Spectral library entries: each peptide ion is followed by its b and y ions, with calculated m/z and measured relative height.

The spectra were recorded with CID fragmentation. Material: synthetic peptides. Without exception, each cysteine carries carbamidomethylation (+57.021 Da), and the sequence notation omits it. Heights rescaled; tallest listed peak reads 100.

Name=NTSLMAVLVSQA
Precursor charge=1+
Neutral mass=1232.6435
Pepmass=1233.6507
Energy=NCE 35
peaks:
* 1144.60 (41) (b11)
* 1018.56 (2) (y10)
* 1016.54 (34) (b10)
* 931.53 (1) (y9)
* 929.51 (100) (b9)
* 830.44 (27) (b8)
* 818.44 (1) (y8)
* 717.36 (15) (b7)
* 618.29 (2) (b6)
* 547.25 (1) (b5)
$$$$

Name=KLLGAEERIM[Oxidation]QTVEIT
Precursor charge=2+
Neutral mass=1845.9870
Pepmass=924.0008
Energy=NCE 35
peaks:
* 1605.82 (1) (y14)
* 1485.81 (2) (b13)
* 1386.74 (3) (b12)
* 1364.67 (1) (y11)
* 1285.69 (2) (b11)
* 1235.63 (3) (y10)
* 1157.63 (4) (b10)
* 1106.59 (1) (y9)
* 1010.60 (3) (b9)
* 897.52 (7) (b8)
* 864.47 (100) (b15^2+)
* 859.95 (4) (y15^2+)
* 837.40 (5) (y7)
* 807.93 (40) (b14^2+)
* 803.41 (4) (y14^2+)
* 746.87 (6) (y13^2+)
* 743.41 (15) (b13^2+)
* 741.41 (7) (b7)
* 718.36 (2) (y12^2+)
* 693.87 (1) (b12^2+)
* 690.37 (2) (y6)
* 643.35 (1) (b11^2+)
* 612.37 (2) (b6)
* 483.33 (1) (b5)
* 461.26 (1) (y4)
$$$$

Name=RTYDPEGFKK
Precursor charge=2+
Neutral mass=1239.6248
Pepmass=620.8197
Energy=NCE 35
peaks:
* 1094.53 (12) (b9)
* 966.43 (17) (b8)
* 820.42 (2) (y7)
* 819.36 (5) (b7)
* 762.34 (10) (b6)
* 705.39 (71) (y6)
* 547.77 (2) (b9^2+)
* 536.25 (100) (b4)
* 479.30 (8) (y4)
* 275.21 (2) (y2)
$$$$

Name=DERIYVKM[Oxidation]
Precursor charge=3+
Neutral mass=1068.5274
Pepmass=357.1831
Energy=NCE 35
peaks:
* 677.33 (6) (b5)
* 669.36 (2) (y5)
* 556.28 (52) (y4)
* 514.26 (41) (b4)
* 477.76 (12) (y7^2+)
* 452.75 (3) (b7^2+)
* 413.24 (71) (y6^2+)
* 401.18 (19) (b3)
* 393.22 (100) (y3)
* 388.70 (4) (b6^2+)
* 339.17 (46) (b5^2+)
* 335.19 (13) (y5^2+)
* 294.15 (23) (y2)
* 278.64 (52) (y4^2+)
* 257.63 (11) (b4^2+)
* 245.08 (16) (b2)
* 201.09 (6) (b3^2+)
* 197.11 (5) (y3^2+)
* 166.05 (6) (y1)
$$$$

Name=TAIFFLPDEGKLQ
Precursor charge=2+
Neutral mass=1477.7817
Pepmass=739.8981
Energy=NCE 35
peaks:
* 1332.72 (11) (b12)
* 1219.64 (8) (b11)
* 1193.62 (12) (y10)
* 1046.55 (19) (y9)
* 1034.52 (4) (b9)
* 905.48 (3) (b8)
* 899.48 (29) (y8)
* 790.45 (1) (b7)
* 786.40 (100) (y7)
* 693.40 (46) (b6)
* 689.35 (3) (y6)
* 666.86 (2) (b12^2+)
* 653.86 (11) (y11^2+)
* 610.32 (1) (b11^2+)
* 597.31 (4) (y10^2+)
* 580.31 (15) (b5)
* 574.32 (5) (y5)
* 445.28 (4) (y4)
* 433.24 (4) (b4)
* 388.26 (2) (y3)
* 286.18 (3) (b3)
* 260.16 (2) (y2)
$$$$

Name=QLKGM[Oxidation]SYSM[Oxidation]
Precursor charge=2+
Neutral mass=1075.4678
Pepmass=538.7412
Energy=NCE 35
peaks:
* 948.42 (2) (y8)
* 911.43 (34) (b8)
* 835.33 (36) (y7)
* 824.40 (36) (b7)
* 707.24 (23) (y6)
* 661.33 (8) (b6)
* 650.22 (3) (y5)
* 574.30 (13) (b5)
* 503.18 (44) (y4)
* 474.71 (5) (y8^2+)
* 456.22 (10) (b8^2+)
* 427.27 (2) (b4)
* 418.17 (8) (y7^2+)
* 416.15 (31) (y3)
* 412.70 (1) (b7^2+)
* 370.24 (3) (b3)
* 253.09 (100) (y2)
* 242.15 (9) (b2)
* 214.14 (9) (b4^2+)
* 166.05 (34) (y1)
$$$$

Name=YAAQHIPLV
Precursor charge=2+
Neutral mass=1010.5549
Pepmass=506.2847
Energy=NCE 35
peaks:
* 894.48 (25) (b8)
* 848.50 (3) (y8)
* 781.40 (13) (b7)
* 777.46 (22) (y7)
* 706.42 (3) (y6)
* 684.35 (44) (b6)
* 578.37 (4) (y5)
* 571.26 (5) (b5)
* 447.75 (100) (b8^2+)
* 441.31 (11) (y4)
* 434.20 (48) (b4)
* 424.75 (7) (y8^2+)
* 391.20 (25) (b7^2+)
* 389.23 (21) (y7^2+)
* 353.72 (3) (y6^2+)
* 342.68 (2) (b6^2+)
* 328.22 (25) (y3)
* 306.14 (1) (b3)
* 286.13 (1) (b5^2+)
* 235.11 (9) (b2)
* 231.17 (5) (y2)
$$$$

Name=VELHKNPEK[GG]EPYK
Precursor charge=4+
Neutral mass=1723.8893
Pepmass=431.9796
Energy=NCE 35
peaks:
* 778.41 (2) (y5)
* 721.40 (3) (b6)
* 692.35 (7) (y10^2+)
* 659.84 (6) (b10^2+)
* 623.82 (7) (y9^2+)
* 607.36 (2) (b5)
* 595.32 (3) (b9^2+)
* 559.78 (3) (y8^2+)
* 542.61 (44) (y12^3+)
* 526.94 (7) (b12^3+)
* 502.76 (14) (y7^2+)
* 499.60 (100) (y11^3+)
* 479.26 (4) (b4)
* 474.25 (10) (b8^2+)
* 472.58 (4) (b11^3+)
* 461.91 (16) (y10^3+)
* 454.23 (1) (y6^2+)
* 440.23 (19) (b10^3+)
* 416.22 (6) (y9^3+)
* 409.73 (4) (b7^2+)
* 407.23 (40) (y3)
* 397.22 (10) (b9^3+)
* 389.71 (4) (y5^2+)
* 373.52 (1) (y8^3+)
* 361.20 (8) (b6^2+)
* 342.20 (1) (b3)
* 335.51 (3) (y7^3+)
* 316.50 (3) (b8^3+)
* 310.18 (4) (y2)
* 304.18 (2) (b5^2+)
* 240.13 (1) (b4^2+)
* 229.12 (14) (b2)
* 204.12 (5) (y3^2+)
* 147.11 (3) (y1)
$$$$